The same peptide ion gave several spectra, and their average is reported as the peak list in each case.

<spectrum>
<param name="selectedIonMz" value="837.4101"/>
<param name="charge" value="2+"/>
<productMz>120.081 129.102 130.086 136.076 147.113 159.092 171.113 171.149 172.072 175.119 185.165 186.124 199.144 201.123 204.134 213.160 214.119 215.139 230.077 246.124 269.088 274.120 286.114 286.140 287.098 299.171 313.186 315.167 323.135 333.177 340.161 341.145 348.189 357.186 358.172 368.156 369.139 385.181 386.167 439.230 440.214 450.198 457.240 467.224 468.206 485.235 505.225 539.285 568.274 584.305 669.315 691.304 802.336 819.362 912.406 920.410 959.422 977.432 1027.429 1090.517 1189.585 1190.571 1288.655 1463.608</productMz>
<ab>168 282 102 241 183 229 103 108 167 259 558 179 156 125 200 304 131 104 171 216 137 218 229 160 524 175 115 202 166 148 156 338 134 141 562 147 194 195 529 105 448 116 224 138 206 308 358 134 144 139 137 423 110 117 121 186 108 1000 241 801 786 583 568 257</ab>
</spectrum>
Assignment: GNN(deam)VVVLGTQWGDEGK
Confidence: tentative, 55%
Other possibilities: GN(deam)NVVVLGTQWGDEGK [tentative, 40%]
The doubt is over which residue is modified.
Organism: Escherichia coli
Identified fragments, taking the likeliest candidate:
129.102: y1-18
130.086: y1-17
147.113: y1
159.092: immonium W
171.113: internal LG
171.149: internal VV-28
172.072: b2
185.165: internal VL-28
186.124: y2-18
199.144: internal VV
204.134: y2
213.160: internal VL
230.077: internal NN(deam)
269.088: b3-18
287.098: b3
315.167: y3-18
333.177: y3
358.172: a4
368.156: b4-18
369.139: b4-17
386.167: b4
457.240: a5
467.224: b5-18
468.206: b5-17
485.235: b5
505.225: y5
584.305: b6
691.304: y6
802.336: y7-17
819.362: y7
920.410: y8
959.422: y9-18
977.432: y9
1090.517: y10
1189.585: y11
1190.571: y11 isotope
1288.655: y12

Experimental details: Species sampled: Escherichia coli. Fragmentation by HCD.